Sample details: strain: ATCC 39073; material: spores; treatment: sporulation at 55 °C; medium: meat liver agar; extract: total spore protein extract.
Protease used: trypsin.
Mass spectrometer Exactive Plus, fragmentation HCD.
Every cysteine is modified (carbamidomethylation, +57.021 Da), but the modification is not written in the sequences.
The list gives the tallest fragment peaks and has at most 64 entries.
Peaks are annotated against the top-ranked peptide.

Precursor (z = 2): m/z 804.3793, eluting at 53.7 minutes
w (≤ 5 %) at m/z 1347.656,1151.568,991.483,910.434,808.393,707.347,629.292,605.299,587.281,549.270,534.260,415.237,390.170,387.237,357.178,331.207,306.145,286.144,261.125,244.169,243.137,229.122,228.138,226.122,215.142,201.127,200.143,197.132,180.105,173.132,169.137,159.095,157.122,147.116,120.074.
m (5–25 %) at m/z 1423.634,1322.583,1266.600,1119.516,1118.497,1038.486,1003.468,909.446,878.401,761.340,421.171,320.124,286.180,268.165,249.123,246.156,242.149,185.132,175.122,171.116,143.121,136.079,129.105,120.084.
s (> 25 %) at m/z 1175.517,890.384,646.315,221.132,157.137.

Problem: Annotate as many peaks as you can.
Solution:
mz,ion
246.156,y2
249.123,int. TF
268.165,b3-H2O
286.180,b3
306.145,int. TFG
320.124,int. FGD
415.237,b4-H2O
421.171,int. TFGD
549.270,y5
587.281,b6-H2O
605.299,b6
629.292,y6-NH3
646.315,y6
761.340,y7
890.384,y8
1003.468,y9
1118.497,y10
1175.517,y11
1322.583,y12
1423.634,y13

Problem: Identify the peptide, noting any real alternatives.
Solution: AITFGDLEDPSSEAR
Assignment confidence: 0.99
Other candidates: none in contention
Likely co-fragmented peptide: VAAVDLETTGGFDVGR/2 at m/z 803.91, with b3 242.149, y3 331.207, y7 707.347, y8 808.393, y9 909.446, y10 1038.486, y11 1151.568, y12 1266.600